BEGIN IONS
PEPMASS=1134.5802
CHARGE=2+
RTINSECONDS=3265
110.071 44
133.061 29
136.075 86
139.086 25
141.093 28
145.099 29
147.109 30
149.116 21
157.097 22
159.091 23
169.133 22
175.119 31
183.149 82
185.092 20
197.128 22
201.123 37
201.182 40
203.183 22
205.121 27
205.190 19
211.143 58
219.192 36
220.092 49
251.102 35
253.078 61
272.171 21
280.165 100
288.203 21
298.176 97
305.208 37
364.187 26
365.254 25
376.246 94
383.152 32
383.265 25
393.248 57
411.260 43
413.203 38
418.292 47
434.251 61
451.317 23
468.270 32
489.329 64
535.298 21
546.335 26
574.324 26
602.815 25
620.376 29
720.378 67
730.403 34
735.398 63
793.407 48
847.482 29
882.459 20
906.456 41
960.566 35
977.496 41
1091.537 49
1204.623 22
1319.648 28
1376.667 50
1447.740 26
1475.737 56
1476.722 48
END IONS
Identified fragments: int. PIS-H2O at 280.165; int. PIS at 298.176; imm Y at 136.075; b4+ at 720.378; b1+ at 434.251; b11+ at 1475.737; b10+ at 1376.667; b7+ at 1091.537; y2+ at 220.092; y7+ at 793.407; int. PISL at 411.260; b5+ at 906.456; b6+ at 977.496; y3+ at 383.152; y1+ at 133.061; b9+ at 1319.648; a11+ at 1447.740; int. SLY at 364.187; int. PISLY at 574.324; imm W at 159.091; b8+ at 1204.623; b2+ at 535.298
Candidates:
1. [iTRAQ8plex]-ETGQWANLDGVPISLYSN (99%)
Calculated mass: 2267.1377 Da
Backbone bonds with an ion: 13 of 17
Protein: C-type lectin (C7M84_000901, A0A3R7QW14)
Protein's organism: Penaeus vannamei
Residues the ladder does not order: G3-Q4, P12-L15

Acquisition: Biological source: Penaeus vannamei. The sample: material: hepatopancreas; treatment: white spot syndrome virus infection; time: 12 h post infection. The sample was digested using trypsin. Instrument: Q Exactive HF.